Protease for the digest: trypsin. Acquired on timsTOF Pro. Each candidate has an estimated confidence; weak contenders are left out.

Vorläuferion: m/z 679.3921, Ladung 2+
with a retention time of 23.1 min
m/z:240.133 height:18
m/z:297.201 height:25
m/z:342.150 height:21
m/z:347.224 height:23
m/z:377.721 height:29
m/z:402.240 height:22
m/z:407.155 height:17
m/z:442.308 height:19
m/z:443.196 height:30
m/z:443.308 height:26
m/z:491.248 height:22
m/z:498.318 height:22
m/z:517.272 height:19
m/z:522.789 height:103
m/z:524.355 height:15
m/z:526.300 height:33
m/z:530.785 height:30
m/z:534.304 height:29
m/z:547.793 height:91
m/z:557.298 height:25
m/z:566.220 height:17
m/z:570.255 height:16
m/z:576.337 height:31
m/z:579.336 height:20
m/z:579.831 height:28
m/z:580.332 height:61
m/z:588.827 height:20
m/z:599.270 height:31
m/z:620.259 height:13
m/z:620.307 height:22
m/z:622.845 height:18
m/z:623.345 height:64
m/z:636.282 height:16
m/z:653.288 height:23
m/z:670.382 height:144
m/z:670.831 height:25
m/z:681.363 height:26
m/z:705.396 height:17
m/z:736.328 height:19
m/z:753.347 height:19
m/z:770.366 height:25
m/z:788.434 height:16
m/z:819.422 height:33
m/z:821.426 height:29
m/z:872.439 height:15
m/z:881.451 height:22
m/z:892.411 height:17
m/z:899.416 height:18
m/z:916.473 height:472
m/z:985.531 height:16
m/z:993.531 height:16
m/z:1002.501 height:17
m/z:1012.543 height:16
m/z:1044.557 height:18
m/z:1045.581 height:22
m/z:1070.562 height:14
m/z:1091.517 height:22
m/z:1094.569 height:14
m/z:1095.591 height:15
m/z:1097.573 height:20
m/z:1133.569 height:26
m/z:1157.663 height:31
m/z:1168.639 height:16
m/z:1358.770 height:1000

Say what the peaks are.
347.224 -> y3 +TVK | 576.337 -> y5 +TQ | 819.422 -> y7 +NE | 916.473 -> y8 +P | 1044.557 -> y9 +K | 522.789 -> y9^2+ | 1157.663 -> y10 +L | 579.336 -> y10^2+ | 622.845 -> y11^2+ +S | 442.308 -> b4 | 993.531 -> b9-H2O | 1094.569 -> b10-H2O | 547.793 -> b10-H2O^2+ | 670.382 -> p-H2O^2+ | 570.255 -> PNETQ internal

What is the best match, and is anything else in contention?
1) ISLKPNETQTVK (0.99)

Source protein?
beta-glucosidase (SAMN05444388_101370, A0A1M5GE14), residues 706 to 717.

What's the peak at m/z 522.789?
You are looking at y9^2+ at m/z 522.789, which corresponds to the last 9 residues (KPNETQTVK), charge 2+.

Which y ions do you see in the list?
y3, y5, y7, y8, y9, y10 and y11.

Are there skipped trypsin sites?
None.